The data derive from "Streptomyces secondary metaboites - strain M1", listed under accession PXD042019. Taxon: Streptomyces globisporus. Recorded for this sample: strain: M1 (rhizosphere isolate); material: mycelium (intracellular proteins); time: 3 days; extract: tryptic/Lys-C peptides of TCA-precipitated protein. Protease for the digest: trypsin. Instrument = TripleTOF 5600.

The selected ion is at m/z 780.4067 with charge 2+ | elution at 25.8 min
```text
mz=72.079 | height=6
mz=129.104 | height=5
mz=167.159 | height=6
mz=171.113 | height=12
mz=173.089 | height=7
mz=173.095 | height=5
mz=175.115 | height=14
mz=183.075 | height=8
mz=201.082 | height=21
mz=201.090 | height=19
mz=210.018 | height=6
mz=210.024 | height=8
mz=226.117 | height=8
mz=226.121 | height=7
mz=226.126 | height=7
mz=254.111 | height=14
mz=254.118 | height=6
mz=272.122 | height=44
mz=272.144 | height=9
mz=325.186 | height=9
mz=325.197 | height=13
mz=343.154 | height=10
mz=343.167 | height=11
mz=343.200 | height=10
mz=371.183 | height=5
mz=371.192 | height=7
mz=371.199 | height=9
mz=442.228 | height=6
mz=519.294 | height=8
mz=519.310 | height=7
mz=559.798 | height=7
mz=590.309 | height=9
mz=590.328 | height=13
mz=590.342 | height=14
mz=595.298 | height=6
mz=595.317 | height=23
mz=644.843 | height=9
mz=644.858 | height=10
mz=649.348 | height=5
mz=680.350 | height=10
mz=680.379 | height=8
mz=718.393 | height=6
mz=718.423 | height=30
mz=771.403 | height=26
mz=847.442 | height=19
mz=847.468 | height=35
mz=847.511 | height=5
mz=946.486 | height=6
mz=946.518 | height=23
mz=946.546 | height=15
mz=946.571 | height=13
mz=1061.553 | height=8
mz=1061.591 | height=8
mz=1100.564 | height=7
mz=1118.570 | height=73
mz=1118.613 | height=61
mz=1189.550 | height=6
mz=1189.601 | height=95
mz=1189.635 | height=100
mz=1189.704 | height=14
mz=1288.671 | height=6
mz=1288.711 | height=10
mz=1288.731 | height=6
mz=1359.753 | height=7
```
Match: EAAVAGDVEKATTAAR (confident)
Modifications: none
Calculated mass: 1558.7951 Da
Precursor error: +2.4 ppm
Intensity explained: 48%
Protein match: Small ribosomal subunit protein bS20 (rpsT, A0ABM9GV74)
Organism: Streptomyces globisporus
Precursor neutral mass: 1558.799 Da
Residues whose order the peaks leave open: E1-A2, T12-R16
Peak identities: 72.079 imm V, 171.113 internal AV, 173.095 a2, 183.075 b2-H2O, 201.090 b2, 254.111 b3-H2O, 272.122 b3, 371.192 b4, 442.228 b5, 519.294 y5, 559.798 y11++, 590.328 y6, 595.317 y12++, 644.843 y13++, 718.423 y7, 771.403 parent-H2O++, 847.468 y8, 946.518 y9, 1061.553 y10, 1100.564 y11-H2O, 1118.570 y11, 1189.601 y12, 1288.671 y13